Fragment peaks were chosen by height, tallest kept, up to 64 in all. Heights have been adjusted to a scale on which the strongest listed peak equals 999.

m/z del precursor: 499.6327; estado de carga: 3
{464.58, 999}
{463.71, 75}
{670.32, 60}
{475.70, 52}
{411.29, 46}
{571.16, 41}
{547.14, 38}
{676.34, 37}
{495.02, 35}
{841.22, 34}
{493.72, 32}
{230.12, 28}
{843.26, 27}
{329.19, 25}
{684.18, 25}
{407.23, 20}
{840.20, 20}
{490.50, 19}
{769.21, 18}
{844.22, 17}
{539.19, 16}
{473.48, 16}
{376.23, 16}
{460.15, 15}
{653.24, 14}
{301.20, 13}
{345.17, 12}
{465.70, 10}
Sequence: [TMT6plex]-VIEIHEGNK[TMT6plex] [high]
Explained intensity: 21%; Backbone bonds with an ion: 5 of 8; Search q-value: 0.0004; From protein: Sodium channel protein type 3 subunit alpha (Scn3a, A2ASI5); Position in protein: 987-995; Organism: Mus musculus; Residues whose order the peaks leave open: I2-E3, G7-K9
Explained peaks:
- b1, 329.19
- y5^2, 407.23
- b5^2, 411.29
- y6^2, 463.71
- b6^2, 475.70
- p-H2O^3, 493.72
- y3, 547.14
- b3, 571.16
- y4, 676.34

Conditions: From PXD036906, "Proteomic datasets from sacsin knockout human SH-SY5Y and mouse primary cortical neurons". Species of origin: Mus musculus. Protease used: trypsin. Ions fragmented via CID. Fragments were measured at unit resolution, so match them within 0.5 m/z.